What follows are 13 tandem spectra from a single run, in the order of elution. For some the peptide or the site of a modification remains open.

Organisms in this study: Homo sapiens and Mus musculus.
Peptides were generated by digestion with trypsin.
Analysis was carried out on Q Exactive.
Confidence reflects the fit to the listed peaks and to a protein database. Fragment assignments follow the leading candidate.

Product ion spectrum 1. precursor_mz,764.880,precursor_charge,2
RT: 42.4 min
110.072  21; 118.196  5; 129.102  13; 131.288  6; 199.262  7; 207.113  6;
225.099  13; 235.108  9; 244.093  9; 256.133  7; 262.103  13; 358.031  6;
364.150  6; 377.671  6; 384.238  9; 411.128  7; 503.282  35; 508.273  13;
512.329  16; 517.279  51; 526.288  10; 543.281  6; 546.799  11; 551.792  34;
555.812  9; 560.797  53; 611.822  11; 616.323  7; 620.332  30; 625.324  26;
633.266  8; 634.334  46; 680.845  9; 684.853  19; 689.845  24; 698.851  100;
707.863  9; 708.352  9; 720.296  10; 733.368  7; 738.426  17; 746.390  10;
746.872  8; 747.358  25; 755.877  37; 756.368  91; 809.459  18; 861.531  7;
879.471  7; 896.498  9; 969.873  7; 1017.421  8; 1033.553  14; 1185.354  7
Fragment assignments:
262.103 → y2 +EN
633.266 → y5 +HSF
720.296 → y6 +S
1017.421 → y9 +PEA
707.863 → y12++ +LRK
384.238 → b4
512.329 → b5 +K
738.426 → b7 +PE
809.459 → b8 +A
896.498 → b9 +S
1033.553 → b10 +H
517.279 → b10++
560.797 → b11++ +S
634.334 → b12++ +F
698.851 → b13++ +E
244.093 → y2-H2O
879.471 → b9-NH3
508.273 → b10-H2O++
551.792 → b11-H2O++
625.324 → b12-H2O++
689.845 → b13-H2O++
755.877 → prec-H2O++
756.368 → prec-NH3++
207.113 → internal SF-CO
225.099 → internal SH
235.108 → internal SF
364.150 → internal SFE
110.072 → imm H
Proposed sequence: GGLRKPEASHSFEN
Confidence: confident
Mods: none
Neutral mass: 1527.745 Da
Order not shown by the fragments: L3-R4, P6-E7

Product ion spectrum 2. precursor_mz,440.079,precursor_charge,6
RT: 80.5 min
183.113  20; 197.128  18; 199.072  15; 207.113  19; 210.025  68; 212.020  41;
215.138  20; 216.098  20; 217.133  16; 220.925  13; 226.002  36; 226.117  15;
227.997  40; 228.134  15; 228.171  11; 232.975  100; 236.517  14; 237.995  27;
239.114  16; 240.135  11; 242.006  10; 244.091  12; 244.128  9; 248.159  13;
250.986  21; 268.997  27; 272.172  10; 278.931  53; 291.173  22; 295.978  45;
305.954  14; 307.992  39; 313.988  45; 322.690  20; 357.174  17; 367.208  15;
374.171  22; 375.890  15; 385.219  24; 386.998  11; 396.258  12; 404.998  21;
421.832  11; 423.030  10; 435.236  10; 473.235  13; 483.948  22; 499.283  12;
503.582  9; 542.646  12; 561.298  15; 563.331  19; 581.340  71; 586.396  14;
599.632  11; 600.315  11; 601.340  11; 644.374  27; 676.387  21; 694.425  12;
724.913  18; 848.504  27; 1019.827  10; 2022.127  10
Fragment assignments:
248.159 → y2 +TK
385.219 → y3 +H
581.340 → y5 +PV
291.173 → y5++
694.425 → y6 +L
848.504 → y8 +GP
676.387 → y12++
724.913 → y13++ +P
228.134 → b2 +LN
357.174 → b3 +E
367.208 → y3-H2O
563.331 → y5-H2O
Proposed sequence: LNEIDKESQKPFEVKGPLPVHTK with an M+2 precursor
Confidence: probable
Mods: none
Neutral mass: 2634.430 Da (M+2 peak)
Order not shown by the fragments: L1-N2, I4-K10, F12-K15, G16-P17, P19-V20, T22-K23

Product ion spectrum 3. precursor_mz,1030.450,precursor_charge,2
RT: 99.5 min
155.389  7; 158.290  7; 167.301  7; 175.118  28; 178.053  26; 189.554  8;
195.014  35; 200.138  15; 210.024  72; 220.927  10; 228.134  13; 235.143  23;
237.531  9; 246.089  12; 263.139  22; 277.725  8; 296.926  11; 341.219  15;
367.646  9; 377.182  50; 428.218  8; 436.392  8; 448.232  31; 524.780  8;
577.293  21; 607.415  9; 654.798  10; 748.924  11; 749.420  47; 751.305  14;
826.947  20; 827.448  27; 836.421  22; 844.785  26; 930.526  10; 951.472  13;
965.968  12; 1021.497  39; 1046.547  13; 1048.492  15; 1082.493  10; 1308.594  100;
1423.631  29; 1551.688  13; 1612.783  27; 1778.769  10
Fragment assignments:
175.118 → y1 +R
577.293 → y5
836.421 → y7 +MK
951.472 → y8 +D
1082.493 → y9 +M
1308.594 → y11 +PE
654.798 → y11++
1423.631 → y12 +D
1551.688 → y13 +Q
263.139 → b2 +YV
377.182 → b3 +N
751.305 → b6 +MQD
1778.769 → y15-H2O
235.143 → a2
Proposed sequence: YVNMQDPEMDMKSVTDR with an M+1 precursor
Confidence: confident
Mods: none
Neutral mass: 2058.885 Da (M+1 peak)
Order not shown by the fragments: Y1-V2, P7-E8, M11-K12, S13-D16

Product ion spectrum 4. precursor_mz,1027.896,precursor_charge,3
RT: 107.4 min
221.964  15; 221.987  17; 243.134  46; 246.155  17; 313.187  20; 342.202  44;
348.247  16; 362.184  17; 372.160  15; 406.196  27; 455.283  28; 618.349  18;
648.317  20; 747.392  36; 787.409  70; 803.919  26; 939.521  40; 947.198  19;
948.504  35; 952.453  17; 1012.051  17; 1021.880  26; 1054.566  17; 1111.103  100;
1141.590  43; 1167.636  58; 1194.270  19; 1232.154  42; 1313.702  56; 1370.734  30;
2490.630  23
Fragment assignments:
787.409 → y7
1054.566 → y10 +GPL
1141.590 → y11 +S
1012.051 → y19++
1111.103 → y21++ +PT
1167.636 → y22++ +I
1232.154 → y23++ +E
1313.702 → y24++ +Y
243.134 → b2 +EL
342.202 → b3 +V
455.283 → b4 +L
618.349 → b5 +Y
747.392 → b6 +E
939.521 → b8-H2O
1021.880 → prec-NH3+++
406.196 → internal LYE
Proposed sequence: ELVLYEIPTKPGEKKDVSGPLPPAYSPR with an M+1 precursor
Confidence: probable
Mods: none
Neutral mass: 3080.666 Da (M+1 peak)
Order not shown by the fragments: E1-L2, P8-T9, K10-V17, G19-L21, P22-R28

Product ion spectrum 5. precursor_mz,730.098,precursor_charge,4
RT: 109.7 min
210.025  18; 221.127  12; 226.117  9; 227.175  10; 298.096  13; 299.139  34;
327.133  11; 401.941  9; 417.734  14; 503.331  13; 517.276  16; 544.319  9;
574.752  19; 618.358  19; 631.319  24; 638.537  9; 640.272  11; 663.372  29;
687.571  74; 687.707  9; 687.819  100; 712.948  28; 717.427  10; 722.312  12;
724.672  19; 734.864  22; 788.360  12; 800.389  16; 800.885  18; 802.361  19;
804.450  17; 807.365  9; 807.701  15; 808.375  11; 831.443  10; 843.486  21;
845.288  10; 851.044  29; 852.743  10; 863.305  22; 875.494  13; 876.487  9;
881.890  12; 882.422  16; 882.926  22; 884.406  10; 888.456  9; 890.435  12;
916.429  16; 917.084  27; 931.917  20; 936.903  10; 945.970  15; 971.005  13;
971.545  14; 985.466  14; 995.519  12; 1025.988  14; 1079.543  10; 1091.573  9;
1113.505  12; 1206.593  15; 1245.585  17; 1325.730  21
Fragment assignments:
503.331 → y4
618.358 → y5 +D
717.427 → y6 +V
804.450 → y7 +S
875.494 → y8 +A
1091.573 → y10 +SE
1206.593 → y11 +D
734.864 → y13++ +YV
800.389 → y14++ +M
807.365 → y21+++
800.885 → y14++ iso1
807.701 → y21+++ iso1
Proposed sequence: IPVMGHSEGIC[Carbamidomethyl]HMYVDSEASVDKVTR
Confidence: probable
Mods: carbamidomethylation on C11
Neutral mass: 2916.363 Da
Order not shown by the fragments: I1-G5, H6-H12, Y14-V15, S17-E18, K23-R26

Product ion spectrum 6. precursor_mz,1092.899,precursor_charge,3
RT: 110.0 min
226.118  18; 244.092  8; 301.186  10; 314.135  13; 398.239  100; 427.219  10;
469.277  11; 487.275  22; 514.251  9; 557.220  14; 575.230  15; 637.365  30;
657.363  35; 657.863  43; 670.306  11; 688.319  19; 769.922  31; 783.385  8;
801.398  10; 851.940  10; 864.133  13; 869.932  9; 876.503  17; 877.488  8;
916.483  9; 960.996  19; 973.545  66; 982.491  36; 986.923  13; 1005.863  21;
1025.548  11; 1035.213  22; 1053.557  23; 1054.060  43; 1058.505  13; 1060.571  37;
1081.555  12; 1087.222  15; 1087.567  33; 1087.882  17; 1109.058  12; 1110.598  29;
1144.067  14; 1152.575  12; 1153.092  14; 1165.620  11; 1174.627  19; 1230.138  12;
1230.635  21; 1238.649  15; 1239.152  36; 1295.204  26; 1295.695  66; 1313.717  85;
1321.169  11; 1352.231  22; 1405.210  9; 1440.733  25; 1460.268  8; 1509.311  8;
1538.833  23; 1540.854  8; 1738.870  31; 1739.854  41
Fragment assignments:
301.186 → y3 +GPK
398.239 → y4 +P
469.277 → y5 +A
637.365 → y7 +PA
876.503 → y10 +PAA
973.545 → y11 +P
487.275 → y11++
1060.571 → y12 +S
1313.717 → y15 +PGV
657.363 → y15++
1538.833 → y17 +PQ
769.922 → y17++
960.996 → y21++
1053.557 → y23++ +GK
1174.627 → y25++ +EL
1238.649 → y26++ +Q
1295.204 → y27++ +L
1005.863 → y31+++
575.230 → b6
688.319 → b7 +I
801.398 → b8 +L
1058.505 → b10 +QE
1738.870 → b17
869.932 → b17++
982.491 → b19++ +PQ
1109.058 → b22++ +PGV
1152.575 → b23++ +S
1295.695 → y15-H2O
1165.620 → y25-H2O++
1230.138 → y26-NH3++
244.092 → b3-H2O
557.220 → b6-H2O
670.306 → b7-H2O
783.385 → b8-H2O
1144.067 → b23-NH3++
1087.222 → prec-NH3+++
226.118 → internal PQ
314.135 → internal PSE
427.219 → internal PSEI
657.863 → y15++ iso1
1054.060 → y23++ iso1
1230.635 → y26-NH3++ iso1
1239.152 → y26++ iso1
Proposed sequence: SSSPSEILQELGKGSTHPQPGVSPPAAPAAPGPK
Confidence: probable
Mods: none
Neutral mass: 3275.675 Da
Order not shown by the fragments: P4-E6, G12-K13, G14-H17, P18-Q19, P20-V22, P25-A27, P28-A29, G32-K34

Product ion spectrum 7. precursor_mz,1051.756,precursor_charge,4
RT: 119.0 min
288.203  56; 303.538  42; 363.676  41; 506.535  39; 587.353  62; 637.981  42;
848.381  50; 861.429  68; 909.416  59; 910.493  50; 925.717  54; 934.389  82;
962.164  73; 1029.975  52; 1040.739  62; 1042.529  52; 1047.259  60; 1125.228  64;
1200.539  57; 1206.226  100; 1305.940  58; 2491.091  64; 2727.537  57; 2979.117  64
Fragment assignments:
288.203 → y2 +LR
587.353 → y5 +LGE
1029.975 → b19++
Proposed sequence: TSGTRATSLGRPEEEEDELAHRC[Carbamidomethyl]SSFMAPPVTDLGELR with an M+2 precursor
Confidence: possible
Neutral mass: 4202.995 Da (M+2 peak)

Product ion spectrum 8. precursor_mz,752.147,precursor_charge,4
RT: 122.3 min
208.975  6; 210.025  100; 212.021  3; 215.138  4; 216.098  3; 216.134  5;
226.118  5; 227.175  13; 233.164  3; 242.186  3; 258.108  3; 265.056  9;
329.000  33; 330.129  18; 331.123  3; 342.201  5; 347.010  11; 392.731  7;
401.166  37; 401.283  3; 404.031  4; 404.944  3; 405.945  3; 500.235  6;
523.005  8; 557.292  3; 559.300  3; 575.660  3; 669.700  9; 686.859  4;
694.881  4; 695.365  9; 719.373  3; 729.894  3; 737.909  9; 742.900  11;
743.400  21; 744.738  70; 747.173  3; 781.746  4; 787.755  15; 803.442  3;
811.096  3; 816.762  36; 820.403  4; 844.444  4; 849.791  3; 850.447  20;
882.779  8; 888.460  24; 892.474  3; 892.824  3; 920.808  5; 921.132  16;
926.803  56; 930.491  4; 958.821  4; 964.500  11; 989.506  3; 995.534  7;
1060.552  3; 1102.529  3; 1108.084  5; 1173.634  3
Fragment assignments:
392.731 → y6++
669.700 → y19+++
744.738 → y21+++ +PQ
787.755 → y22+++ +E
816.762 → y23+++ +S
850.447 → y24+++ +T
888.460 → y25+++ +N
926.803 → y26+++ +D
964.500 → y27+++ +L
227.175 → b2 +IL
342.201 → b3 +D
557.292 → b5 +NT
989.506 → b19++
995.534 → y19-NH3++
1108.084 → y21-NH3++
215.138 → internal LT
216.098 → internal NT
226.118 → internal PQ
258.108 → internal GEA
331.123 → internal DNT
Proposed sequence: ILDNTSEPQPGEARLAALTAGDRVPWAR with an M+1 precursor
Confidence: likely
Neutral mass: 3004.559 Da (M+1 peak)

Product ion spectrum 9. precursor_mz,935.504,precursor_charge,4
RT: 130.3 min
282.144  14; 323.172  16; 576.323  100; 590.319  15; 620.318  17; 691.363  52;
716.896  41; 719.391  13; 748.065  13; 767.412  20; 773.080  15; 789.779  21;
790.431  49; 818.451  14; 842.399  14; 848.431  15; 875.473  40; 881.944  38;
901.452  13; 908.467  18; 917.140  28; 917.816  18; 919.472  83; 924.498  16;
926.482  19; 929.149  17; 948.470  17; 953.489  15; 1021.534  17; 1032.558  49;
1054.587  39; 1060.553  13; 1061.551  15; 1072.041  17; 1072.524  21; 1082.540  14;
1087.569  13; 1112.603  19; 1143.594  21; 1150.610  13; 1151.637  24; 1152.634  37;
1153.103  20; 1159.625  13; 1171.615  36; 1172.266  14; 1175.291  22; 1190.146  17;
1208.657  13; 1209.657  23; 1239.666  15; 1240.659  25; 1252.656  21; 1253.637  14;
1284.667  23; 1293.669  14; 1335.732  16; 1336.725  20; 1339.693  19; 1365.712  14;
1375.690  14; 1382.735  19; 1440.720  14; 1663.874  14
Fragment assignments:
590.319 → y5
691.363 → y6 +T
790.431 → y7 +V
919.472 → y8 +E
1032.558 → y9 +I
1252.656 → y11 +GY
1440.720 → y13 +TS
881.944 → y16++ +PPQ
1087.569 → y29+++
901.452 → y8-H2O
323.172 → internal PPQ
Proposed sequence: ILPPGEVPLKDIYPKDVTPPQTSGYIEVTDLQSK with an M+1 precursor
Confidence: probable
Mods: none
Neutral mass: 3737.987 Da (M+1 peak)
Order not shown by the fragments: I1-G5, E6-T18, P19-Q21, T22-S23, G24-Y25, D30-K34

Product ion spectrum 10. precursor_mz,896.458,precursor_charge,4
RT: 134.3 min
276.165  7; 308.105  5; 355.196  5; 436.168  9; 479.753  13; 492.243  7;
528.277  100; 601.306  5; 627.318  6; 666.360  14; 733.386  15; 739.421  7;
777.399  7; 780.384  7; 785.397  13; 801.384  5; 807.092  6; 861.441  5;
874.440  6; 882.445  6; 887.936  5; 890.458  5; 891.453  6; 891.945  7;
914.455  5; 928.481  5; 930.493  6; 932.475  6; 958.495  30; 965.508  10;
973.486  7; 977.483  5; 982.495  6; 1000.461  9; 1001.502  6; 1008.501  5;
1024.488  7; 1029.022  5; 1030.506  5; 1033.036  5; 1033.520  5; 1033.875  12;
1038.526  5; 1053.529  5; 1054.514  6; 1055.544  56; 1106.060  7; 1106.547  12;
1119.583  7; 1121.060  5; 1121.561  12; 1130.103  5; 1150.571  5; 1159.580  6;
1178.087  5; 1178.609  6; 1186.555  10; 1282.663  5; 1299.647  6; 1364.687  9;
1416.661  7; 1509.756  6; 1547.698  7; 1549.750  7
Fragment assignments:
276.165 → y2 +TR
492.243 → y4 +SE
733.386 → y7 +GAI
861.441 → y8 +Q
958.495 → y9 +P
479.753 → y9++
1055.544 → y10 +P
528.277 → y10++
1299.647 → y12 +ML
1121.060 → y20++
785.397 → y21+++ +L
1282.663 → y23++ +PL
308.105 → b2 +FC[Carbamidomethyl]
436.168 → b3 +Q
1038.526 → y10-NH3
1000.461 → b9-NH3
891.453 → prec-H2O++++
355.196 → internal PEK
1121.561 → y20++ iso1
Proposed sequence: FC[Carbamidomethyl]QVNTGPLPLLGQSEPEKWMLPPQGAISETR with an M+2 precursor
Confidence: probable
Mods: carbamidomethylation on C2
Neutral mass: 3581.803 Da (M+2 peak)
Order not shown by the fragments: F1-C2, V4-L9, P10-L11, G13-W20, M21-L22, G26-I28, S29-E30, T31-R32

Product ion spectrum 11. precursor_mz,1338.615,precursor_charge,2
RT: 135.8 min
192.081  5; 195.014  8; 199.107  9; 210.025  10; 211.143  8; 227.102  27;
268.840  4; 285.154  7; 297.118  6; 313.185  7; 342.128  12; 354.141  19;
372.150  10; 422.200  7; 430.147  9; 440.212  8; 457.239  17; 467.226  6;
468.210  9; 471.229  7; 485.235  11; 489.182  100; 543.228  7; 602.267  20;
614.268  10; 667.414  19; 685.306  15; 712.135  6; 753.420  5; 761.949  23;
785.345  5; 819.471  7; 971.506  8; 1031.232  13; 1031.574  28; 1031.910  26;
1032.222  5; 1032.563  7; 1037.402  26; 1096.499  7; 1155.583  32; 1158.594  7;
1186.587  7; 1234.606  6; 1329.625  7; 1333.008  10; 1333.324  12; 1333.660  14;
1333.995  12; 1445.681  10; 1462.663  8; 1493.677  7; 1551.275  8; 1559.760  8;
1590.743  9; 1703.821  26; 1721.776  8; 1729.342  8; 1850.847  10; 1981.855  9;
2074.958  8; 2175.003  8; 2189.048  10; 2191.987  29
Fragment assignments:
489.182 → y4
602.267 → y5 +L
971.506 → y8 +KIQ
1155.583 → y10 +PS
1721.776 → y15
1981.855 → y17 +ME
2191.987 → y19 +PI
1096.499 → y19++
372.150 → b4
485.235 → b5 +L
2074.958 → b19
297.118 → b3-H2O
354.141 → b4-H2O
467.226 → b5-H2O
468.210 → b5-NH3
457.239 → a5
285.154 → internal NGL
313.185 → internal PSK
342.128 → internal PED
471.229 → internal PIME
667.414 → internal PSKIQL
Proposed sequence: EANGLPIMESNCFDPSKIQLPEDE
Confidence: probable
Mods: none
Neutral mass: 2675.215 Da
Order not shown by the fragments: E1-G4, P6-I7, M8-E9, S10-D14, P15-S16, K17-Q19, P21-E24

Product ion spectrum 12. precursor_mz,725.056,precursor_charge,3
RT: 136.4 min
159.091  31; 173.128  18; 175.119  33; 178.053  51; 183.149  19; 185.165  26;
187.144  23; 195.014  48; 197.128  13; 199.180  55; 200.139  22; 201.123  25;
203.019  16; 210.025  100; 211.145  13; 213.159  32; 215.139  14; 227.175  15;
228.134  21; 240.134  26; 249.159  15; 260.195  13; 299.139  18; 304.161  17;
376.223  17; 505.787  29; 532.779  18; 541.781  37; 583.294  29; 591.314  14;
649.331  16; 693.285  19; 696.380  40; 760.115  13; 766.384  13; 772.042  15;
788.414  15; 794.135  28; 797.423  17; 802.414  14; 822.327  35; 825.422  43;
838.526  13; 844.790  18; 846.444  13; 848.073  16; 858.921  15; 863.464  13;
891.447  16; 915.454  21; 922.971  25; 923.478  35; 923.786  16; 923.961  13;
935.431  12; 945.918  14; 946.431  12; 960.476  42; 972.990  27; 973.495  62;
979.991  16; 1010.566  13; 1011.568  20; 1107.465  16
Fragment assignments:
175.119 → y1 +R
304.161 → y2 +E
693.285 → y5 +EME
822.327 → y6 +E
1107.465 → y9 +GDI
972.990 → y17++
227.175 → b2 +LI
915.454 → y16-H2O++
199.180 → a2
973.495 → y17++ iso1
Proposed sequence: LIPPLKALFAGDIEEMEER with an M+2 precursor
Confidence: likely
Neutral mass: 2172.146 Da (M+2 peak)

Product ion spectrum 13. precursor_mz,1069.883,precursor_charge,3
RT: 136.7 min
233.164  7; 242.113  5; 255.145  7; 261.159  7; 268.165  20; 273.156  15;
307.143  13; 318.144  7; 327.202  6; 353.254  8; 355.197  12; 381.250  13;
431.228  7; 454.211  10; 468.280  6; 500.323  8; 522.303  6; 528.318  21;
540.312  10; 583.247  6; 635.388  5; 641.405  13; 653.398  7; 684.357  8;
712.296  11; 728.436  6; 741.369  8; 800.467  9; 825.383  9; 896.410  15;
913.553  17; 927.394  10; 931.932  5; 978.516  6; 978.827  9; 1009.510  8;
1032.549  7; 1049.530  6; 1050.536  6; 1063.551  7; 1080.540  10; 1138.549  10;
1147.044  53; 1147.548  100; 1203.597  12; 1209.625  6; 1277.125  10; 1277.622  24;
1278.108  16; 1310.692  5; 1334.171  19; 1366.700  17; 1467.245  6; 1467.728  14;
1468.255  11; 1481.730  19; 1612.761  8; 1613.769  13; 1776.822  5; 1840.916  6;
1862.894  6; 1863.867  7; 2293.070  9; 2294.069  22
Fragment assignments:
307.143 → y2 +C[Carbamidomethyl]K
454.211 → y3 +F
583.247 → y4 +E
712.296 → y5 +E
825.383 → y6 +I
896.410 → y7 +A
1009.510 → y8 +L
1080.540 → y9 +A
1366.700 → y12 +GTK
1481.730 → y13 +N[Deamidated]
741.369 → y13++
1612.761 → y14 +M
931.932 → y16++ +SY
2293.070 → y20
1147.044 → y20++
1203.597 → y21++ +I
1277.125 → y22++ +F
1467.245 → y26++
273.156 → b3 +GKS
540.312 → b6 +PGI
653.398 → b7 +I
327.202 → b7++
800.467 → b8 +F
913.553 → b9 +I
1063.551 → b20++
255.145 → b3-H2O
522.303 → b6-H2O
635.388 → b7-H2O
233.164 → internal IF-CO
242.113 → internal SPG
261.159 → internal IF
268.165 → internal PGI
318.144 → internal PGY
355.197 → internal SPGI
381.250 → internal PGII
431.228 → internal IPGY
528.318 → internal PGIIF
641.405 → internal PGIIFI
1147.548 → y20++ iso1
1277.622 → y22++ iso1
1613.769 → y14 iso1
2294.069 → y20 iso1
Proposed sequence: GKSPGIIFIPGYLSYMN[Deamidated]GTKALAIEEFC[Carbamidomethyl]K with an M+2 precursor
Confidence: probable
Mods: deamidation on N17 and carbamidomethylation on C28
Neutral mass: 3206.627 Da (M+2 peak)
Order not shown by the fragments: G1-S3, P4-I6, P10-L13, S14-Y15, G18-K20, C28-K29